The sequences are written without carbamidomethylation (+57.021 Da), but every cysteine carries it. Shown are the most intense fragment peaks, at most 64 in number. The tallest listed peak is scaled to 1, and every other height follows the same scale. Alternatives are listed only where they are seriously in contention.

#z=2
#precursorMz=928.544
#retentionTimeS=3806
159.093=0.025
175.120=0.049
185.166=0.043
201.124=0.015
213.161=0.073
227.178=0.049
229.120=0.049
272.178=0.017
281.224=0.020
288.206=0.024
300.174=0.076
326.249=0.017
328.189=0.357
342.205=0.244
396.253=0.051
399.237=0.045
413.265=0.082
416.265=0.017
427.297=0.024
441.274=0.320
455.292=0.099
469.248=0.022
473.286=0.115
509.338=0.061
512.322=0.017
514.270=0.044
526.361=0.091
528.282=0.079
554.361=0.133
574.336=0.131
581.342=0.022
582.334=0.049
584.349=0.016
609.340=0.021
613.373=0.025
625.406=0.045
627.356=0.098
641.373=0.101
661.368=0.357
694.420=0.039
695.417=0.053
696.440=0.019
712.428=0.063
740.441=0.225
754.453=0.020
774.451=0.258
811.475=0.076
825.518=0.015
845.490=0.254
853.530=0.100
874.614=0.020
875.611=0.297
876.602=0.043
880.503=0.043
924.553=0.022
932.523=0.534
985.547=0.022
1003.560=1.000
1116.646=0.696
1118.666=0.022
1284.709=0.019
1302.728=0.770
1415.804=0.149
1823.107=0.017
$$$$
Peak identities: 1003.560 -> y10, 1302.728 -> y12, 1116.646 -> y11, 932.523 -> y9, 328.189 -> b3, 661.368 -> y6, 441.274 -> b4, 774.451 -> y7, 845.490 -> y8, 342.205 -> int(LDL), 740.441 -> b6, 1415.804 -> y13, 554.361 -> b5, 574.336 -> y5, 473.286 -> y4, 853.530 -> b7, 455.292 -> int(LDLL), 526.361 -> a5, 528.282 -> int(DLLW), 300.174 -> int(LW), 213.161 -> b2, 227.178 -> int(LL), 175.120 -> y1, 229.120 -> int(LD), 399.237 -> y3-NH3, 185.166 -> a2, 159.093 -> immonium W, 288.206 -> y2, 985.547 -> y10-H2O, 1284.709 -> y12-H2O, 416.265 -> y3, 272.178 -> int(LW-CO), 201.124 -> int(LS)
Suggested sequence: VLDLLWIASALSTGQIR, probability 99%
Molecular formula: C85H142N22O24
Intensity explained: 81%
Bond coverage: 15 of 16
Protein match: CMP-N-acetylneuraminate-beta-galactosamide-alpha-2,3-sialyltransferase 2 (ST3GAL2, Q16842)
Protein positions: 221-237
Species: Homo sapiens
Measured neutral mass: 1855.073 Da
Residues the ladder does not order: V1-L2

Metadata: Taxonomy: Homo sapiens. The protease here was trypsin. Precursors were fragmented using HCD.